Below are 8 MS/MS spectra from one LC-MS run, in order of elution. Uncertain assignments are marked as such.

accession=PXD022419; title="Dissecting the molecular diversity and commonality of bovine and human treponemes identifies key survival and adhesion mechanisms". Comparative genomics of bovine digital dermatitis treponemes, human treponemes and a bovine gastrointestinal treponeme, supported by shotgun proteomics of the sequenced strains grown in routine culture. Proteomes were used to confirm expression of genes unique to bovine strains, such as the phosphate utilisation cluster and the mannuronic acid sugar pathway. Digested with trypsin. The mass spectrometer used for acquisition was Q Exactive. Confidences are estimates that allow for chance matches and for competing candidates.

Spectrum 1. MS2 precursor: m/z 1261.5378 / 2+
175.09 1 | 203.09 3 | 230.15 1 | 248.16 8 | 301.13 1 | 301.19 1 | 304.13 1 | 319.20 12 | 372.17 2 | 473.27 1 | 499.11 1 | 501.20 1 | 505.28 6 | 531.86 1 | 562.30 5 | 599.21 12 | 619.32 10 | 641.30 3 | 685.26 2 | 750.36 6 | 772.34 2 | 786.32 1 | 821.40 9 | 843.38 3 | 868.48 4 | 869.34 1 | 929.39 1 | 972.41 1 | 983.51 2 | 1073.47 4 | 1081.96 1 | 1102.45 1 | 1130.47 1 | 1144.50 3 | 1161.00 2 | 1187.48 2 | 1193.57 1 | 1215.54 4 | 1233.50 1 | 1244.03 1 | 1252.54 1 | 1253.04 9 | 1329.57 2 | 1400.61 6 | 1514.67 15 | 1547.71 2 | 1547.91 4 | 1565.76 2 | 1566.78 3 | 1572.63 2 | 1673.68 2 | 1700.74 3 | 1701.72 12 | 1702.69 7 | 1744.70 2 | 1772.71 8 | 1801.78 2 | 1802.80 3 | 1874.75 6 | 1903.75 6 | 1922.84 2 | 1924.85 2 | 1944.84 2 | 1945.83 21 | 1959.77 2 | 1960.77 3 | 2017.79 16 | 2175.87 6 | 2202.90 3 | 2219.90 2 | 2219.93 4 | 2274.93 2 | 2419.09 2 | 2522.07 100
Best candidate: AMTGTDGSTWNANAATEAMGGWATK with a sodium ion in place of a proton (+21.982 Da); the site is not settled, 90%
Assigned peaks: {"175.09": "a2", "203.09": "b2", "230.15": "y2-H2O", "248.16": "y2", "301.13": "internal WN", "301.19": "y3-H2O", "304.13": "b3", "319.20": "y3", "372.17": "internal WNA", "505.28": "y4", "562.30": "y5", "619.32": "y6", "750.36": "y7", "821.40": "y8", "972.41": "y9", "1073.47": "y10", "1144.50": "y11", "1215.54": "y12", "1252.54": "prec-H2O^2", "1253.04": "prec-NH3^2", "1329.57": "y13", "1400.61": "y14", "1514.67": "y15", "1700.74": "y16", "1772.71": "b18", "1801.78": "y17", "1802.80": "y17 M+1", "1903.75": "b19", "1945.83": "y19", "1960.77": "b20", "2017.79": "b21", "2274.93": "b23", "2522.07": "prec"}

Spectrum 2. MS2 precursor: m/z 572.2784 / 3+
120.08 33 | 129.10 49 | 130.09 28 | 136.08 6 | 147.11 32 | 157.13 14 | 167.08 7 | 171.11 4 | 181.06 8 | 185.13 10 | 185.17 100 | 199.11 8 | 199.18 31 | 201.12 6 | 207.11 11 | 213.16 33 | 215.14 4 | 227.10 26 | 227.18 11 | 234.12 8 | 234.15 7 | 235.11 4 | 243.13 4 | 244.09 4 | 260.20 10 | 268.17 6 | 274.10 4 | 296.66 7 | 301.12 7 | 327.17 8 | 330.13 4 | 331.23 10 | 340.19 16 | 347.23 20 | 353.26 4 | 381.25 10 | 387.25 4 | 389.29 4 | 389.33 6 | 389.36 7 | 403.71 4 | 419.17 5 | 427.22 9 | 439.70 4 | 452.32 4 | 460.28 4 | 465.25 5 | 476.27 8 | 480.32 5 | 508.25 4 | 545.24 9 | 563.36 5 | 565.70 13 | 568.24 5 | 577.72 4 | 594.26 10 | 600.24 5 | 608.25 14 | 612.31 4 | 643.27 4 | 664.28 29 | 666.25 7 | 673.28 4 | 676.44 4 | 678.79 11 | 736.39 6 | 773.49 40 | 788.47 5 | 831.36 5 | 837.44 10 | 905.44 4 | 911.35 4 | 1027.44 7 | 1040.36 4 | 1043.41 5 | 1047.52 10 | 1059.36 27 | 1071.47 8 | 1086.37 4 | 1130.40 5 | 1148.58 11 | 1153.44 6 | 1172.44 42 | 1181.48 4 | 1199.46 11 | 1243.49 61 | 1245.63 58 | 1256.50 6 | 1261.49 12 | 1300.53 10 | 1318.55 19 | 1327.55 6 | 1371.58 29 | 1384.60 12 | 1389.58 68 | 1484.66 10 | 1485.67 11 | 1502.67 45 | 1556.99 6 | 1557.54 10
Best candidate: VIIAGGDVDTFEEAIK, carrying a calcium ion in place of two protons (+37.947 Da) at an undetermined site, 90%
Assigned peaks: {"120.08": "Imm-F", "129.10": "y1-H2O", "130.09": "y1-NH3", "147.11": "y1", "185.17": "a2", "213.16": "b2", "260.20": "y2", "301.12": "internal AGGD", "330.13": "internal EEA", "331.23": "y3", "460.28": "y4", "545.24": "y9^2", "736.39": "y6", "837.44": "y7", "1071.47": "y9-H2O", "1300.53": "y12-H2O", "1318.55": "y12", "1371.58": "y13-H2O", "1384.60": "b13", "1389.58": "y13", "1484.66": "y14-H2O", "1485.67": "y14-H2O M+1", "1502.67": "y14"}

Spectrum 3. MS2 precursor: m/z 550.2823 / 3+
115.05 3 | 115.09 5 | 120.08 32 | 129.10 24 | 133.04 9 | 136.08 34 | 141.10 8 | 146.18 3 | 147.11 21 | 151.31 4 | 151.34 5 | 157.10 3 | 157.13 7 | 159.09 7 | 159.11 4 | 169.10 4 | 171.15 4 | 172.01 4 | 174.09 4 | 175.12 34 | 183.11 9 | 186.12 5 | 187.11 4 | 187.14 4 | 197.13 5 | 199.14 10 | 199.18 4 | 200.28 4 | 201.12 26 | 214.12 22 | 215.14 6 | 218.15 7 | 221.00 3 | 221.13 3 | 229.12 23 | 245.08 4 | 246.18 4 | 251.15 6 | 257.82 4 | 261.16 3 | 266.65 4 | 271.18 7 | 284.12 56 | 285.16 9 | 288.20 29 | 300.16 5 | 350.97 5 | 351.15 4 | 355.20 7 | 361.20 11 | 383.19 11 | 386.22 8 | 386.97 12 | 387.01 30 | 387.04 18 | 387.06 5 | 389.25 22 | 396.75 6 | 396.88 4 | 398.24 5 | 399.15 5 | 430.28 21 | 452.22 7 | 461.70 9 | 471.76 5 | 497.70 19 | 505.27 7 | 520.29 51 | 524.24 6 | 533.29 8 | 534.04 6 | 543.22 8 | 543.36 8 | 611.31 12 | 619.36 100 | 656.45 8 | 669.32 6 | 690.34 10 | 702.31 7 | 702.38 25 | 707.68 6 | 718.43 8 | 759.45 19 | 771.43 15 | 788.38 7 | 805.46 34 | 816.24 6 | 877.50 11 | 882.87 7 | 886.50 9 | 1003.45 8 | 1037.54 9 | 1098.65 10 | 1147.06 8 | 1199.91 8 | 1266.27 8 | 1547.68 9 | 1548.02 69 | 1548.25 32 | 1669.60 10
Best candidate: IDPADVC[Carbamidomethyl]ASVVMTLR with an M+2 precursor, 99%
Assigned peaks: {"133.04": "Imm-C(cam)", "175.12": "y1", "186.12": "y3-H2O^2", "201.12": "a2", "229.12": "b2", "271.18": "y2-NH3", "284.12": "internal DPA", "288.20": "y2", "383.19": "internal PADV", "389.25": "y3", "399.15": "internal DPAD", "520.29": "y4", "543.22": "internal PADVC[Carbamidomethyl]", "611.31": "b6", "619.36": "y5", "718.43": "y6", "805.46": "y7"}

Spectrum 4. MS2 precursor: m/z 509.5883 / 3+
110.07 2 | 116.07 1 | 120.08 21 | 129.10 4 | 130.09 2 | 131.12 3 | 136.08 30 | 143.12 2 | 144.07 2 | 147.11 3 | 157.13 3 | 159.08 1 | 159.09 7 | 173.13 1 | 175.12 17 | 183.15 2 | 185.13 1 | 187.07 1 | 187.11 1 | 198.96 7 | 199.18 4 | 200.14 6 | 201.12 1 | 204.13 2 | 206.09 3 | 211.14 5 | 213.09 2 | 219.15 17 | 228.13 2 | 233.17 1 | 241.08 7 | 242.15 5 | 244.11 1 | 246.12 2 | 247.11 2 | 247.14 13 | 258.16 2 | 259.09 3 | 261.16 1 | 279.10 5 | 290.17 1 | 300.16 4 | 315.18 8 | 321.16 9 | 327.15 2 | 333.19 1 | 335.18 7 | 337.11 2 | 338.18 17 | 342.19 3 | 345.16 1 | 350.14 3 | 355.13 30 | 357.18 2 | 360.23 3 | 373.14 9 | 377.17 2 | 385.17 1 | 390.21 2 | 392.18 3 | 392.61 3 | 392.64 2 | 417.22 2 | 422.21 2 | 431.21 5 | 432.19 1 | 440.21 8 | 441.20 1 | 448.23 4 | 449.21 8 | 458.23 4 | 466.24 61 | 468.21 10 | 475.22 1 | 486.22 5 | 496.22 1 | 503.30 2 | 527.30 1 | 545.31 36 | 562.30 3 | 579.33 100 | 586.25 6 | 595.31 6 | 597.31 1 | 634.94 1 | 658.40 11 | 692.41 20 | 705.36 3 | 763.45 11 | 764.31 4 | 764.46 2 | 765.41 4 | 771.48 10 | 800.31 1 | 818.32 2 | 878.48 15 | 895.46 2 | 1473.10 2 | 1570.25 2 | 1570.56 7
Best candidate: EENLYDALLQYR, 99%
Assigned peaks: {"136.08": "Imm-Y", "157.13": "internal AL-CO", "159.08": "internal DA-CO", "175.12": "y1", "185.13": "internal AL", "187.07": "internal DA", "200.14": "internal NL-CO", "228.13": "internal NL", "241.08": "b2-H2O", "242.15": "internal LQ", "259.09": "b2", "279.10": "internal YD", "290.17": "y4^2", "300.16": "internal DAL", "321.16": "y2-NH3", "338.18": "y2", "350.14": "internal YDA", "355.13": "b3-H2O", "357.18": "internal ENL", "373.14": "b3", "392.18": "internal LYD", "448.23": "y3-H2O", "449.21": "y3-NH3", "458.23": "a4", "466.24": "y3", "468.21": "b4-H2O", "486.22": "b4", "562.30": "y4-NH3", "579.33": "y4", "692.41": "y5", "763.45": "y6", "764.31": "b6", "818.32": "b7-NH3", "878.48": "y7"}

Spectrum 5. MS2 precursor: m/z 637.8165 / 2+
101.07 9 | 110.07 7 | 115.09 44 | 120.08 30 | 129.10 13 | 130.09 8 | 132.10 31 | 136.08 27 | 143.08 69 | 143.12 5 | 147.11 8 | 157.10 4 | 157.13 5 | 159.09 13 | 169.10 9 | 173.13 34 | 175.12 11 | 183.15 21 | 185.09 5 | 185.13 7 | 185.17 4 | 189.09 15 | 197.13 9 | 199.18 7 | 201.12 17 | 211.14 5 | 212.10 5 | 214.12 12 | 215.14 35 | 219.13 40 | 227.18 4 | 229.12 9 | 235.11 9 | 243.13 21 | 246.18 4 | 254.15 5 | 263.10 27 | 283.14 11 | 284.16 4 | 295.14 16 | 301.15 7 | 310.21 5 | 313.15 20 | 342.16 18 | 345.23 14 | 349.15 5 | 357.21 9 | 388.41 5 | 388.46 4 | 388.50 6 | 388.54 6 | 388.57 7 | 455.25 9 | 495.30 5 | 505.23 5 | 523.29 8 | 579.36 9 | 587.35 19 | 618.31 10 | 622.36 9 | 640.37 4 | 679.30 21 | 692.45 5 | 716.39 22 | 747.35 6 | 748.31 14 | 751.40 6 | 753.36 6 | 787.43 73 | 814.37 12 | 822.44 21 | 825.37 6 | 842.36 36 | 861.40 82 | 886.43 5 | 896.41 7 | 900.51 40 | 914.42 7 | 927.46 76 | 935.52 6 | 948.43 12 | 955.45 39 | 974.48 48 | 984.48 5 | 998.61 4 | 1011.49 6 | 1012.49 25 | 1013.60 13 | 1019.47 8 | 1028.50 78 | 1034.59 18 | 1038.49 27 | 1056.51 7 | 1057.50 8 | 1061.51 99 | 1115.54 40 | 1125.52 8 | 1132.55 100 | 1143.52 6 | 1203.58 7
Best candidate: AAASINEYLTSI with a sodium ion in place of a proton (+21.982 Da) (unlocalised), 90%
Assigned peaks: {"115.09": "a2", "132.10": "y1", "136.08": "Imm-Y", "143.08": "b2", "189.09": "internal TS", "197.13": "internal LT-H2O", "201.12": "y2-H2O", "214.12": "b3", "215.14": "internal LT", "219.13": "y2", "283.14": "b4-H2O", "301.15": "b4", "679.30": "b7", "747.35": "y6", "814.37": "a8", "842.36": "b8", "861.40": "y7", "927.46": "a9", "955.45": "b9", "974.48": "y8", "1028.50": "a10", "1038.49": "b10-H2O", "1056.51": "b10", "1061.51": "y9", "1115.54": "a11", "1125.52": "b11-H2O", "1132.55": "y10", "1143.52": "b11", "1203.58": "y11"}

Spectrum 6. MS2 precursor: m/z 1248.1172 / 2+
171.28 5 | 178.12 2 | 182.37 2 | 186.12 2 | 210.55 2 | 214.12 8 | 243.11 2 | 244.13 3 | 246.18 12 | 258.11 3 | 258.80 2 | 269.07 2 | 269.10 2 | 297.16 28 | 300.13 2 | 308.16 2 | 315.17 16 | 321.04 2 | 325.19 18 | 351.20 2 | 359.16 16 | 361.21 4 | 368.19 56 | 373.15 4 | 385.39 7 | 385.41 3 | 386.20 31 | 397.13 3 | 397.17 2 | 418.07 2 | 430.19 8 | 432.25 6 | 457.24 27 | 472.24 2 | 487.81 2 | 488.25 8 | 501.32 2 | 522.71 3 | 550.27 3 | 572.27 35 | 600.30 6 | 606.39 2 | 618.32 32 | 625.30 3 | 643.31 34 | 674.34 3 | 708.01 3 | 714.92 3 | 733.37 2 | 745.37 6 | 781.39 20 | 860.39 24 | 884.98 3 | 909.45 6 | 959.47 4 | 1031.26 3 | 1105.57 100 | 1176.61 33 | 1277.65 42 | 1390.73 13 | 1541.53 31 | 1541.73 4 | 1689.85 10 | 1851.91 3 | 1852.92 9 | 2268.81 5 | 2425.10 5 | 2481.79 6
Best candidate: [Carbamyl]-GITAADAYGNQITAPVQYWADVK, 90%
Assigned peaks: {"186.12": "a2", "214.12": "b2", "243.11": "internal NQ", "244.13": "internal TAA", "246.18": "y2", "258.11": "internal AAD", "297.16": "b3-H2O", "300.13": "internal GNQ", "315.17": "b3", "325.19": "internal PVQ", "359.16": "internal TAAD", "361.21": "y3", "368.19": "b4-H2O", "373.15": "internal WAD", "386.20": "b4", "432.25": "y4", "457.24": "b5", "488.25": "internal PVQY", "572.27": "b6", "618.32": "y5", "643.31": "b7", "745.37": "internal PVQYWA", "781.39": "y6", "909.45": "y7", "1105.57": "y9", "1176.61": "y10", "1277.65": "y11", "1390.73": "y12", "1689.85": "y15", "1852.92": "y16"}

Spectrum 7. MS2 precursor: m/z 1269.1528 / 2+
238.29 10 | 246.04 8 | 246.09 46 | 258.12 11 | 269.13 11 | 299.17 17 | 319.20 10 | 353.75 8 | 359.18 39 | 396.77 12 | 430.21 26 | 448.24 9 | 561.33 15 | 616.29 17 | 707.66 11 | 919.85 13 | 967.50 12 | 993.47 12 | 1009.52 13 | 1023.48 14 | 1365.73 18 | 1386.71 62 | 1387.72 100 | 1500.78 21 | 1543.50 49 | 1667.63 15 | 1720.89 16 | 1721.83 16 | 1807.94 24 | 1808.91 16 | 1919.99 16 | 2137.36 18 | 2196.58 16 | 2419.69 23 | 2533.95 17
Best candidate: MNLAWLSGYLPTENEAALLETAK with an M+2 precursor, 90%
Assigned peaks: {"246.09": "b2", "299.17": "internal NLA", "319.20": "y3", "359.18": "b3", "430.21": "b4", "448.24": "y4", "561.33": "y5", "616.29": "b5", "1386.71": "y13", "1919.99": "y18"}

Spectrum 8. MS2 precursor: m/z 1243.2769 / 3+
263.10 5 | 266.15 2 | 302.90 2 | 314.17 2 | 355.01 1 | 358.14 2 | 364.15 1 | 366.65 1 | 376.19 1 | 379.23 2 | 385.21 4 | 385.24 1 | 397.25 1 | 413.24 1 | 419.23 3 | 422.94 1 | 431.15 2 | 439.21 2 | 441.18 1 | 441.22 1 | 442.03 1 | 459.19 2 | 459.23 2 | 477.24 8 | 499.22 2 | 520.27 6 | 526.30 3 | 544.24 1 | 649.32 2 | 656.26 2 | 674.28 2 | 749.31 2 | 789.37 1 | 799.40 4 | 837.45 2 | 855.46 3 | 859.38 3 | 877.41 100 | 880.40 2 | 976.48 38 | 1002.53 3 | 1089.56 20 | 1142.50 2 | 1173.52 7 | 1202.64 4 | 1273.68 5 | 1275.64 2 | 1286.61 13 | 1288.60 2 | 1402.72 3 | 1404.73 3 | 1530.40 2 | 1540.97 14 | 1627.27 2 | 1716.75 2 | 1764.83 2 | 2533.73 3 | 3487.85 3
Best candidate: FDLTPPALFSGDNMQISNNNIEALIVPM[Oxidation]ETPHGK with an M+1 precursor, 25%; else FDLTPPALFSGDNM[Oxidation]QISNNNIEALIVPMETPHGK with an M+1 precursor, 15%; else FDLTPPALFSGDN[Deamidated]M[Oxidation]QISNNNIEALIVPMETPHGK, 10%; else other, 50%
Assigned peaks for the first candidate: {"263.10": "b2", "376.19": "b3", "459.23": "b4-H2O", "477.24": "b4", "837.45": "b8-H2O", "855.46": "b8", "1002.53": "b9", "1089.56": "b10"}